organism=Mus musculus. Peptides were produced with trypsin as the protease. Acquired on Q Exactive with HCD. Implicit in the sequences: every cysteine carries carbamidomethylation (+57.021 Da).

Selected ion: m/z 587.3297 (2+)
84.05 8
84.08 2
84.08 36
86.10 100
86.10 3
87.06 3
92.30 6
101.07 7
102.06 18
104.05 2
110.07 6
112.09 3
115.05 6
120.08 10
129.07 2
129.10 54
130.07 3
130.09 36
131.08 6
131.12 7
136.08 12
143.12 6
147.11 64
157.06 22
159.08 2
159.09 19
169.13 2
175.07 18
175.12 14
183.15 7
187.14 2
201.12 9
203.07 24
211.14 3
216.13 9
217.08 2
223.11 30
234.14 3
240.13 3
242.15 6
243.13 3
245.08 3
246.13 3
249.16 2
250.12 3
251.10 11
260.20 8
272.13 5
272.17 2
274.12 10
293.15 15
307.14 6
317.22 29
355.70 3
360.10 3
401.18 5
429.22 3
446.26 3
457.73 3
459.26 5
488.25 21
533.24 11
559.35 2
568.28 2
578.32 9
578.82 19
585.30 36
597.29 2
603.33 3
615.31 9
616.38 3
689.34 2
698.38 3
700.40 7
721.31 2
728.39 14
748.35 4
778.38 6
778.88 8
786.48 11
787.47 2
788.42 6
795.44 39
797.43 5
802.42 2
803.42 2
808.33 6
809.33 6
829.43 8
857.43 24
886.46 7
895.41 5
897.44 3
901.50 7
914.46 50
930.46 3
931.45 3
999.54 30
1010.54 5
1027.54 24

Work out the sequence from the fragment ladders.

For the precursor at m/z 587.3297 in charge state 2+, the neutral mass is 1172.645 Da.

y series from the C-terminal end, starting value H2O + H+ (19.018):
y1 147.11: +128.09 = K
y2 260.20: +113.09 = L/I
y3 317.22: +57.02 = G
y4 446.26: +129.04 = E
y5 559.35: +113.09 = L/I
Gap from the last y ion to MH+: 614.30 = an open gap

For the b series, read from the N-terminus and start from a proton (1.007):
b2 272.13: +271.12 = a gap (could be D + R, in either order)
b3 401.18: +129.05 = E
b5 615.31: +214.13 = a gap (could be L/I + T, in either order)
b6 728.39: +113.08 = L/I
b7 857.43: +129.04 = E
b8 914.46: +57.03 = G
b9 1027.54: +113.08 = L/I
End of the b ladder to MH+ - H2O: 128.10 = K

These singly charged ions give only part of the sequence: <271.12>E<214.13>LEGLK. Mass does not tell L from I, so L stands for either.

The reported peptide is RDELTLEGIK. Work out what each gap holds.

Gap 271.12 -> RD (271.128)
Gap 214.13 -> LT (214.132)
Its calculated mass is 1172.640 Da, and the precursor gives 1172.645.

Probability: 0.99
Identified fragments: y1+ at 147.11 | y2+ at 260.20 | y3+ at 317.22 | y4+ at 446.26 | y5+ at 559.35 | b2+ at 272.13 | b3+ at 401.18 | b5+ at 615.31 | b6+ at 728.39 | b7+ at 857.43 | b7++ at 429.22 | b8+ at 914.46 | b8++ at 457.73 | b9+ at 1027.54 | y1-H2O+ at 129.10 | y1-NH3+ at 130.09 | y9-H2O+ at 999.54 | b5-H2O+ at 597.29 | b6-H2O++ at 355.70 | b8-NH3+ at 897.44 | a6+ at 700.40 | a8+ at 886.46 | p-H2O++ at 578.32 | p-NH3++ at 578.82 | immonium E-H2O at 84.05 | immonium K-NH3 at 84.08 | immonium L/I at 86.10 | immonium E at 102.06 | immonium R-NH3 at 112.09
Apparently also in the isolation window: SDEDDWSKPLPPSER, charge 3, m/z 586.60; its peaks: y1+ at 175.12 | b2+ at 203.07 | y4+ at 488.25 | y5+ at 585.30 | y6+ at 698.38 | y7+ at 795.44